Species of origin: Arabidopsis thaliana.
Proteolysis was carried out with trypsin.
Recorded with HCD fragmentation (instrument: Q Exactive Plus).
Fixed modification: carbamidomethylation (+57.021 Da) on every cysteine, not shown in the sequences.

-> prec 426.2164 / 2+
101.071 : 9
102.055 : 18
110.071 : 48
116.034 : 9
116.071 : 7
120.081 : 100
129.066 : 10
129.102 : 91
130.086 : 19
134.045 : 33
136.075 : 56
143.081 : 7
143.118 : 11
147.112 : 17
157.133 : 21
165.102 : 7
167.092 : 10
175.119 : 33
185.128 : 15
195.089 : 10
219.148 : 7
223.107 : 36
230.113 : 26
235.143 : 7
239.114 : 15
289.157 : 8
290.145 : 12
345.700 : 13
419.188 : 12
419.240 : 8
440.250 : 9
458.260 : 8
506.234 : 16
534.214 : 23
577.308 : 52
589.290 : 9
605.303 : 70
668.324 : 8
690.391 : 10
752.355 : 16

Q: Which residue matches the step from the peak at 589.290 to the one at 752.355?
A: They sit 163.065 apart, and that matches tyrosine (Y) (residue mass 163.063).

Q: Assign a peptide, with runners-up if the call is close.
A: VYRGEID [firm, 98%]

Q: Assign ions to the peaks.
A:
m/z 102.06: immonium E
m/z 116.03: y_1-H2O
m/z 134.05: y_1
m/z 136.08: immonium Y
m/z 235.14: a_2
m/z 419.24: b_3
m/z 506.23: YRGE internal
m/z 577.31: a_5
m/z 589.29: y_5
m/z 605.30: b_5
m/z 752.36: y_6

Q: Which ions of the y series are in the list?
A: y1, y5 and y6.

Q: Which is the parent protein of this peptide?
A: Receptor-like protein kinase FERONIA (FER, Q9SCZ4), residues 550 to 556; it is shared, with other genes numbering 4.